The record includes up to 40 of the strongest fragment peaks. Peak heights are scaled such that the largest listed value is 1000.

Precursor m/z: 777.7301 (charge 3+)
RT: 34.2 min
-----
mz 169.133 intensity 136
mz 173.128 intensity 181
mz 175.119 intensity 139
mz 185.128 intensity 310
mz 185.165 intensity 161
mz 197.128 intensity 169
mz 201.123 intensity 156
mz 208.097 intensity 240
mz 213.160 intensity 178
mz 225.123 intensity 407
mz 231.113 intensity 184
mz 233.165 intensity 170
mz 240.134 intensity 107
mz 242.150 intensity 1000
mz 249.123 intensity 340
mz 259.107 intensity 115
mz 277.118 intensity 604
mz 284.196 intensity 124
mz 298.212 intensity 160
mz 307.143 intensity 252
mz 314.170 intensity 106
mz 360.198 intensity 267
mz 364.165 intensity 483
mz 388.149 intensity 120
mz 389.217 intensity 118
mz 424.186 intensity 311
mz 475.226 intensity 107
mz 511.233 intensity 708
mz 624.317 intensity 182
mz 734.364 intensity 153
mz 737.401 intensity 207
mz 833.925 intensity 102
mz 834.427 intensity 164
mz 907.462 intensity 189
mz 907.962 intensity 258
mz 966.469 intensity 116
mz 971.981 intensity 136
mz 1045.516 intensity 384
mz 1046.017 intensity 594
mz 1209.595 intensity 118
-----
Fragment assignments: 242.150 is b2, 511.233 is y4, 277.118 is int(FE), 1046.017 is y17²⁺ 13C, 364.165 is y3, 225.123 is b2-NH3, 1045.516 is y17²⁺, 249.123 is int(FE-CO), 424.186 is int(FEF), 907.962 is y15²⁺ 13C, 307.143 is y2, 737.401 is y6, 907.462 is y15²⁺, 624.317 is y5, 173.128 is int(LS-CO), 834.427 is y14²⁺ 13C, 201.123 is int(LS), 971.981 is y16²⁺, 389.217 is b3, 1209.595 is y10, 966.469 is y8, 259.107 is int(FE-H2O), 475.226 is y8-NH3²⁺, 833.925 is y14²⁺
Potential peptides:
* LQFEFLSEKDKNDLIFGC[Carbamidomethyl]K [near certain, 99%]
PTMs: carbamidomethylation on C18
Share of listed intensity explained: 73%
Bonds covered: 11 of 18
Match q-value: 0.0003
Residues whose order the peaks leave open: L1-Q2, L6-K9, D10-K11, N12-D13, C18-K19

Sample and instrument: Digestion enzyme: trypsin. Fragment spectra were generated by HCD and measured on Q Exactive.